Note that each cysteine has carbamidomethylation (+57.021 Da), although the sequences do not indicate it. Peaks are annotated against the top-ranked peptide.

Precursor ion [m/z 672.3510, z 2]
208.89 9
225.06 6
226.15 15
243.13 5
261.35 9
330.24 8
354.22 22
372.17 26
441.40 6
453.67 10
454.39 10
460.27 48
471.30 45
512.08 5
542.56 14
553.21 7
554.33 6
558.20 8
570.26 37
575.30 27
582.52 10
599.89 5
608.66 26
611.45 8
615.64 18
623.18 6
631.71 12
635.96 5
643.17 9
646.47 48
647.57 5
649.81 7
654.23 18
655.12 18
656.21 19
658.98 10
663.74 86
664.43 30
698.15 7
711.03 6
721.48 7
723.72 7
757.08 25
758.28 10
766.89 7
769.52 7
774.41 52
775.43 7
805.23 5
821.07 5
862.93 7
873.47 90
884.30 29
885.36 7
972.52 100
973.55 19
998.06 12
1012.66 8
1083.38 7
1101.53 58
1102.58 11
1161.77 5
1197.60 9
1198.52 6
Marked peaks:
b2-H2O: 225.06
b2-NH3: 226.15
y2: 261.35
b3-H2O: 354.22
b3: 372.17
b4-NH3: 454.39
y4: 460.27
b4: 471.30
b5-NH3: 553.21
y5-NH3: 558.20
b5: 570.26
y5: 575.30
y11^2: 615.64
y6: 646.47
y6 iso1: 647.57
prec-H2O^2: 663.74
b7: 769.52
y7: 774.41
y7 iso1: 775.43
y8: 873.47
y9: 972.52
y9 iso1: 973.55
y10: 1101.53
y10 iso1: 1102.58
b11: 1197.60
b11 iso1: 1198.52
Peptide: NKEVVQADAQNK
Chance of being right: 0.99
Not ruled out: none in contention
Chemical formula: C55H94N18O21
Intensity explained: 66%
Backbone bonds with an ion: 10 of 11
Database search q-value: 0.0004
Species: Acetobacterium wieringae
Neutral mass: 1342.687 Da
Specificity: one end was not made by the enzyme

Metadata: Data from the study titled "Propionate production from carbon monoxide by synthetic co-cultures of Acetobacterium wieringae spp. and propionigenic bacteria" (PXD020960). Species in the dataset: Acetobacterium wieringae and Anaerotignum neopropionicum DSM 3847. Experimental condition: strain: Acetobacterium wieringae strain JM + Anaerotignum neopropionicum DSM 3847; material: cell pellet; treatment: carbon monoxide with 20 mM acetate; medium: basal medium with 1 mM formate, 0.1 g/L yeast extract, 20 mM acetate, CO/N2/CO2 (50:30:20) headspace; time: day 4; extract: SDS lysate, in-gel trypsin digest; fraction: gel slice 2. Enzyme: trypsin. Spectra from LTQ Orbitrap, fragmentation method CID. Fragment m/z values are accurate only to about 0.5.